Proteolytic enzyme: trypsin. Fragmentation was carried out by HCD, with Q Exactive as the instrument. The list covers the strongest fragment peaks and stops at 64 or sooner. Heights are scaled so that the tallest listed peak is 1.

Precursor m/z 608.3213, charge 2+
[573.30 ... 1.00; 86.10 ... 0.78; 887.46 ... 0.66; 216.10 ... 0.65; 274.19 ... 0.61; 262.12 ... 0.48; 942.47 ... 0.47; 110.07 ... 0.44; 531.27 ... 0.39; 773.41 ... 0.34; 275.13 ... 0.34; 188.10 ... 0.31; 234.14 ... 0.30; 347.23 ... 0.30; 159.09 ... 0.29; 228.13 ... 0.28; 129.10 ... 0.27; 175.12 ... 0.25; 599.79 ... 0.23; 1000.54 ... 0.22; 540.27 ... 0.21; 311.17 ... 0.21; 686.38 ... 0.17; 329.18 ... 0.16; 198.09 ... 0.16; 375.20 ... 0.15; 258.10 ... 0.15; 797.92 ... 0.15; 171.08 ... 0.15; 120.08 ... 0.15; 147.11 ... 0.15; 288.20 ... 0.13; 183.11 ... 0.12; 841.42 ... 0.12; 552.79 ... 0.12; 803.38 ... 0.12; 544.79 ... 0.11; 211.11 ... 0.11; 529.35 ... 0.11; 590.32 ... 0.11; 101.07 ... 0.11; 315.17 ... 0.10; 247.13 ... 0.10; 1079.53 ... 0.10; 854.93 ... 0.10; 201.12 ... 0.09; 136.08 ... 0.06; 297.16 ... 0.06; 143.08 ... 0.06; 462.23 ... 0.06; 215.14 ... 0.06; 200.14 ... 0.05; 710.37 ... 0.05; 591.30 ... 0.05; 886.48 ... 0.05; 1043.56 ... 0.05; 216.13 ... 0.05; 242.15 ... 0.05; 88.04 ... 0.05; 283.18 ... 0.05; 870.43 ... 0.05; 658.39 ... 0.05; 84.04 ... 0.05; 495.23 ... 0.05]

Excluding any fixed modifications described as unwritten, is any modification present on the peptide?
Negative.

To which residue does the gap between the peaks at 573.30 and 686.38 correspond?
The gap equals 113.08 and corresponds to leucine or isoleucine (L/I), which has a residue mass of 113.08.

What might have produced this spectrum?
NTLNSLPSDVR
Confidence: high, 99%

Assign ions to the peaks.
- 175.12: y1
- 274.19: y2
- 573.30: y5
- 686.38: y6
- 773.41: y7
- 887.46: y8
- 1000.54: y9
- 216.10: b2
- 329.18: b3
- 870.43: y8-NH3
- 198.09: b2-H2O
- 311.17: b3-H2O
- 188.10: a2
- 183.11: internal-SL-H2O
- 200.14: internal-LN-CO
- 201.12: internal-SL
- 215.14: internal-TL
- 228.13: internal-LN
- 297.16: internal-LNS-H2O
- 315.17: internal-LNS
- 86.10: immonium L/I
- 88.04: immonium D

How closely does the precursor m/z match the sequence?
Calc. m/z 608.3200, error +2.1 ppm.

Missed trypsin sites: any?
None.

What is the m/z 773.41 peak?
The ion at m/z 773.41 is y7, corresponding to the last 7 residues (SLPSDVR), charge 1+.

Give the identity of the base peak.
m/z 573.30: y5, the last 5 residues (PSDVR), charge 1+.